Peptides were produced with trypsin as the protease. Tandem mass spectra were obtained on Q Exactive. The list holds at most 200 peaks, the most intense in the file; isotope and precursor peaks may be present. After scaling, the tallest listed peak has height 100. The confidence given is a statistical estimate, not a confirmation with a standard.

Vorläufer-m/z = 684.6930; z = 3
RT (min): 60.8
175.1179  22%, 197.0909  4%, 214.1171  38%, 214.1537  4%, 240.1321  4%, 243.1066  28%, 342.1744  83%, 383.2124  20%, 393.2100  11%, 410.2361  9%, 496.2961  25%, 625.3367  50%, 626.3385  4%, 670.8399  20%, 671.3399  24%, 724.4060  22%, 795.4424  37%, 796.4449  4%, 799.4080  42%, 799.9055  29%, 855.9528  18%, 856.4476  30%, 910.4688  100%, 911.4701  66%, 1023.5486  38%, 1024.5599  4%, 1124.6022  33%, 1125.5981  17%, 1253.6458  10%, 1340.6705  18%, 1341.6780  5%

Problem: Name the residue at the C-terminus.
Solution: Arginine, written R.

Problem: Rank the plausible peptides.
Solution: VNQIGSLSETIDAVELAHR
How sure: 99%

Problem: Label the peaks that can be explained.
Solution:
  910.4688 y8
  342.1744 b3
  911.4701 y8 13C
  625.3367 y5
  799.4080 y15^2
  214.1171 b2
  1023.5486 y9
  795.4424 y7
  1124.6022 y10
  856.4476 y16^2 13C
  799.9055 y15^2 13C
  243.1066 int. NQ
  496.2961 y4
  671.3399 y12^2 13C
  175.1179 y1
  724.4060 y6
  383.2124 y3
  670.8399 y12^2
  855.9528 y16^2
  1340.6705 y12
  1125.5981 y10 13C
  1253.6458 y11
  1341.6780 y12 13C
  197.0909 b2-NH3
  1024.5599 y9 13C
  796.4449 y7 13C
  626.3385 y5 13C

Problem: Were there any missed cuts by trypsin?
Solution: None were missed.

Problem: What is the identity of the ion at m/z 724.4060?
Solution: The m/z 724.4060 peak is y6, meaning the last 6 residues (VELAHR), charge 1+.

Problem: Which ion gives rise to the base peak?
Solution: The peak at m/z 910.4688 is y8: the last 8 residues (DAVELAHR), charge 1+.